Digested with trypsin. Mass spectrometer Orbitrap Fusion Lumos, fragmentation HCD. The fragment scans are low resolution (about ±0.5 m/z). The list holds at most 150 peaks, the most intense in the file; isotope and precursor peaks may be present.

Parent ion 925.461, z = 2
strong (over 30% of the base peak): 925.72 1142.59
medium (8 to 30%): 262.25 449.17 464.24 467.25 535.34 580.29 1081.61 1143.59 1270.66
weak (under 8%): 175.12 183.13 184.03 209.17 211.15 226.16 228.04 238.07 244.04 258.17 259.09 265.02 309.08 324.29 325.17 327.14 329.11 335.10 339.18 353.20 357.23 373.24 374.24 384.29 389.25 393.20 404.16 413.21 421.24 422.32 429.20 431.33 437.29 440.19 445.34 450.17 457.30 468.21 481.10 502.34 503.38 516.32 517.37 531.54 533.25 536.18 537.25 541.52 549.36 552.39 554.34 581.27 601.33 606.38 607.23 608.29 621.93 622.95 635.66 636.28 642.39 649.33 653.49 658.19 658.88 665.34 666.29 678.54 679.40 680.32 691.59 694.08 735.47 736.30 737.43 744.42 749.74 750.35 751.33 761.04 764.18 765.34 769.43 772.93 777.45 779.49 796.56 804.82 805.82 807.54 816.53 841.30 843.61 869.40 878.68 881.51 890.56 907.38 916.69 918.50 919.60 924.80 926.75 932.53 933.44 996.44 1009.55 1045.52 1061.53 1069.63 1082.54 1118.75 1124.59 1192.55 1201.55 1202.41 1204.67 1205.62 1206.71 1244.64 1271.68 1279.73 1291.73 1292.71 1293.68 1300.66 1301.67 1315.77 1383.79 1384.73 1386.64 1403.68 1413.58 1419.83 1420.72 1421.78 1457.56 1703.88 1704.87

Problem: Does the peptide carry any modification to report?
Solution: Yes, report cyclisation to pyroglutamate on the N-terminus.

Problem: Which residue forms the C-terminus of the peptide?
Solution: Residue: lysine (K).

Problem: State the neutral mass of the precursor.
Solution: 1848.907 Da [(m/z − 1.00728) × 2].

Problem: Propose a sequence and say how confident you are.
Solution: [Gln->pyro-Glu]-QPGSNIKPLYYAAAMDK (confident)

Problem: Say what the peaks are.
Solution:
m/z 209.17: b2+
m/z 238.07: a3+
m/z 262.25: y2+
m/z 335.10: b4-H2O+
m/z 353.20: b4+
m/z 393.20: y3+
m/z 449.17: b5-H2O+
m/z 464.24: y4+
m/z 467.25: b5+
m/z 468.21: b5+ 13C
m/z 535.34: y5+
m/z 536.18: y5+ 13C
m/z 541.52: b10++
m/z 552.39: a6+
m/z 580.29: b6+
m/z 581.27: b6+ 13C
m/z 606.38: y6+
m/z 607.23: y6+ 13C
m/z 622.95: b11++
m/z 769.43: y7+
m/z 777.45: a8+
m/z 890.56: a9+
m/z 916.69: precursor-H2O++
m/z 918.50: b9+
m/z 919.60: b9+ 13C
m/z 932.53: y8+
m/z 933.44: y8+ 13C
m/z 1045.52: y9+
m/z 1081.61: b10+
m/z 1082.54: b10+ 13C
m/z 1124.59: y10-H2O+
m/z 1142.59: y10+
m/z 1143.59: y10+ 13C
m/z 1244.64: b11+
m/z 1270.66: y11+
m/z 1271.68: y11+ 13C
m/z 1315.77: b12+
m/z 1383.79: y12+
m/z 1384.73: y12+ 13C
m/z 1703.88: b16+
m/z 1704.87: b16+ 13C